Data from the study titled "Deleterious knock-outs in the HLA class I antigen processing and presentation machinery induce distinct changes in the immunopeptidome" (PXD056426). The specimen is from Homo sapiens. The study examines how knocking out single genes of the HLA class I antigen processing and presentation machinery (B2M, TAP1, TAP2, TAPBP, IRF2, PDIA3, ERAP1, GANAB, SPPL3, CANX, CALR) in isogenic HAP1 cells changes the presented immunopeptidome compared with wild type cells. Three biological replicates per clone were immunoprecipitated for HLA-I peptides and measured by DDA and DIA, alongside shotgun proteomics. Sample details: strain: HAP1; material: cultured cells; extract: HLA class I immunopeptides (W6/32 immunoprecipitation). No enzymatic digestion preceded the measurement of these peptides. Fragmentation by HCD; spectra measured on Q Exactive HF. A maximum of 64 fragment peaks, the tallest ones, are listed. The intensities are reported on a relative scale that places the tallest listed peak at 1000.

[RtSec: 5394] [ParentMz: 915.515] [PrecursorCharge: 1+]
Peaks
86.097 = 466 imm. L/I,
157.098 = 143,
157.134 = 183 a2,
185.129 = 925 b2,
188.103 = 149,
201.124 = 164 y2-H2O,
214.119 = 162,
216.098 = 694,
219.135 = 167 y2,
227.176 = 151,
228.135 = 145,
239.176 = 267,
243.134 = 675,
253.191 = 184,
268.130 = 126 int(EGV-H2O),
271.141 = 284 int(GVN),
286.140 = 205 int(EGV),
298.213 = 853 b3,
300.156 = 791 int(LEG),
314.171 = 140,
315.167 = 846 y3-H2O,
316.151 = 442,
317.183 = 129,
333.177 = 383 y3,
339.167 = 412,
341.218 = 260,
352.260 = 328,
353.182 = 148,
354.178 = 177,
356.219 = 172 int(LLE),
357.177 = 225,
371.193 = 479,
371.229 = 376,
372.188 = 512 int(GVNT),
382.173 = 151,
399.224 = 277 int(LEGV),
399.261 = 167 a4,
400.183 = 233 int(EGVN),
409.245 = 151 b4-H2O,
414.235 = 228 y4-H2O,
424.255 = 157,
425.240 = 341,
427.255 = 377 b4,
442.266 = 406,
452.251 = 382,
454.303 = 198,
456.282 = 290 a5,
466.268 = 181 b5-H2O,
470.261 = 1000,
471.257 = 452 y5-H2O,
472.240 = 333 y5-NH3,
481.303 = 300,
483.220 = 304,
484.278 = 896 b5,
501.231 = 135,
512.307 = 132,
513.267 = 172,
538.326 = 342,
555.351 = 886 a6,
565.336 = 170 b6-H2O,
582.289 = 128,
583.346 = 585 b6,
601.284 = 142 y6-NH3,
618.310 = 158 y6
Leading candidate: ALLEGVNTV
Chance of being right: 99%
Lower-ranked matches: none found
Modifications: none
Explained intensity: 54%
Bonds covered: 6 of 8
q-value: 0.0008
Protein match: Developmental pluripotency-associated protein 4 (DPPA4, Q7L190)
Location: 184-192
Organism: Homo sapiens
Observed mass: 914.508 Da
Order taken from the database: A1-L2, T8-V9